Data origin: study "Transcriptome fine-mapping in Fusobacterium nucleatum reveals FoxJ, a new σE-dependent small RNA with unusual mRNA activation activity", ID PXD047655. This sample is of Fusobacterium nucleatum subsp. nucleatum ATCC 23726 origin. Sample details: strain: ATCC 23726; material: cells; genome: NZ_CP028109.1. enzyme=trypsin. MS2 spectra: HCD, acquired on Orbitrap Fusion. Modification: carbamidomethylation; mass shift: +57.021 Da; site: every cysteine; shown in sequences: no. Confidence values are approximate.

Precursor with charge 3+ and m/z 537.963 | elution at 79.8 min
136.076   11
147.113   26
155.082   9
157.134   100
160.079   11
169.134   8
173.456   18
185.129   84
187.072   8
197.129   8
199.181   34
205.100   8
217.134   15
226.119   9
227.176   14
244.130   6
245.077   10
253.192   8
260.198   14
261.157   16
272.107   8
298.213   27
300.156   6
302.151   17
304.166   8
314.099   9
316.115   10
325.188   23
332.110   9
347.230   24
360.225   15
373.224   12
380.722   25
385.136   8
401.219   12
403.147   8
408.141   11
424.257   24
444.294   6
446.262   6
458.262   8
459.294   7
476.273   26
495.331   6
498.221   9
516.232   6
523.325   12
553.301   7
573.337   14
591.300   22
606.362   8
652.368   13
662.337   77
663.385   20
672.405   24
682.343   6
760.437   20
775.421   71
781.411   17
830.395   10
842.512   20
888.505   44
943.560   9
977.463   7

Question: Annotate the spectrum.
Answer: {"147.113": "y1", "169.134": "a2", "197.129": "b2", "244.130": "y2-NH3", "261.157": "y2", "360.225": "y3", "380.722": "y7^2+", "424.257": "b4", "459.294": "y4", "495.331": "a5", "523.325": "b5", "606.362": "y5", "652.368": "b6", "663.385": "y6", "760.437": "y7", "781.411": "b7"}

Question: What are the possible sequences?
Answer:
1. VPVQVEEAPGFVVNK | firm
Another precursor seems to contribute: ALLLADESLK, charge 2, m/z 536.82; its peaks: b2 185.129, y2 260.198, b3 298.213, y3 347.230, y4 476.273, y5 591.300, y6 662.337, y7 775.421, y8 888.505